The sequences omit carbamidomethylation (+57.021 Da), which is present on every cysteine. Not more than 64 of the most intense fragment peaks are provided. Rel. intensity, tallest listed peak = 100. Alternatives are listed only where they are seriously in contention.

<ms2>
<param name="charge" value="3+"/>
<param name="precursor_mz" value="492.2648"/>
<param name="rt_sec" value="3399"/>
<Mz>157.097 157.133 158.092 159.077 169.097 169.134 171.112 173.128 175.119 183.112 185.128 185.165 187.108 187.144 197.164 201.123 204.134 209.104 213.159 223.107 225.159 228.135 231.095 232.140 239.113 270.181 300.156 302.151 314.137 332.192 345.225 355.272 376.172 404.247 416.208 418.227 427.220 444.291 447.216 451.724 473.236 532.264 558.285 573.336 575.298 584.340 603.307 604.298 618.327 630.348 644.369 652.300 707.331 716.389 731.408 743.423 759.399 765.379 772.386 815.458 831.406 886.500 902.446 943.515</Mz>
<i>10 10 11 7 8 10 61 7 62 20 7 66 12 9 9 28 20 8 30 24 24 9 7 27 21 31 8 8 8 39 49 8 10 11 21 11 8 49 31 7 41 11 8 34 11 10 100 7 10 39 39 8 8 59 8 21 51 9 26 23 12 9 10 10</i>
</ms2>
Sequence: GVTHHAIDAEVLGR - 99%
Modifications: none
Calculated mass: 1473.7688 Da
Measured neutral mass: 1473.773 Da
Peaks accounted for:
603.307	b6
185.165	internal-VL-28
175.119	y1
171.112	internal-LG
716.389	b7
759.399	y7
345.225	y3
444.291	y4
644.369	y6
573.336	y5
270.181	internal-VLG
213.159	internal-VL
201.123	internal-VT
232.140	y2
239.113	internal-TH
416.208	b8^2
183.112	internal-VT-18
831.406	b8
532.264	b5
158.092	y1-17
376.172	internal-THH
157.133	internal-AI-28
157.097	b2
902.446	b9
943.515	y9
302.151	b6^2
209.104	internal-HA
300.156	internal-AID
173.128	internal-VT-28
451.724	b9^2
185.128	internal-AI

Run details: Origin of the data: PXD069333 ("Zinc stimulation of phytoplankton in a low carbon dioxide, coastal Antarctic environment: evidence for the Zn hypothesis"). Biomass on GFF filters; SDS extraction with 95 °C heating, reduction, alkylation, trypsin digestion; 2 µg injected on UltiMate 3000 RSLCnano with online two-dimensional active modulation, Orbitrap Fusion DDA, 240 min; some runs repeated with high AGC target. The protease here was trypsin. The instrument used was Orbitrap Fusion.